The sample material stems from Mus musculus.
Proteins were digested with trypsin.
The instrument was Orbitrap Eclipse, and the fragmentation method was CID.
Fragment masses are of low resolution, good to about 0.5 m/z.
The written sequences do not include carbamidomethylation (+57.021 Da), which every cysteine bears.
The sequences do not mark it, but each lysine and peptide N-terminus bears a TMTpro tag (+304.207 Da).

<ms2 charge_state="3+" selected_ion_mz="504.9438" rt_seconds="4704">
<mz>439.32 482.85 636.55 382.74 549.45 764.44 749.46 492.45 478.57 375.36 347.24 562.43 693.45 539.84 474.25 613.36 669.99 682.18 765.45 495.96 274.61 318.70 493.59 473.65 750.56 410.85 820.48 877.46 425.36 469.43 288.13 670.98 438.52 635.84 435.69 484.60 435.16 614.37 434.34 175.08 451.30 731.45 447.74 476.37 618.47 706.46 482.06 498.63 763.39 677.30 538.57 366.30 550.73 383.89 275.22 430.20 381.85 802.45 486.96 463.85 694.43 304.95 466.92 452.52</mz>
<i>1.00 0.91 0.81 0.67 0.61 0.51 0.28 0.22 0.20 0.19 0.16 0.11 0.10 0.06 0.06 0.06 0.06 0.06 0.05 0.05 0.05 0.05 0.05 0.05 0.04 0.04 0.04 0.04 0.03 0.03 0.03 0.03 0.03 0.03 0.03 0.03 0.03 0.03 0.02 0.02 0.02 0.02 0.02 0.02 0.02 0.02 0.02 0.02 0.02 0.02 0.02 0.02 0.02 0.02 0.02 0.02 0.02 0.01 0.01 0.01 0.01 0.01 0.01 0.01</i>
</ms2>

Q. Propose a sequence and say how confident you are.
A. EQMAISGGFIR
ID confidence: high, 99%
Also possible: none

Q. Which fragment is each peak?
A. y1 = 175.08, y6(2+) = 318.70, b3(2+) = 347.24, y7(2+) = 375.36, b4(2+) = 382.74, y8(2+) = 410.85, b1 = 434.34, b5(2+) = 439.32, y9(2+) = 476.37, b6(2+) = 482.85, y4 = 492.45, y4 13C = 493.59, y5 = 549.45, b2 = 562.43, y6 = 636.55, b10(2+) = 669.99, b3 = 693.45, b3 13C = 694.43, y7 = 749.46, y7 13C = 750.56, b4 = 764.44, b4 13C = 765.45, y8 = 820.48, b5 = 877.46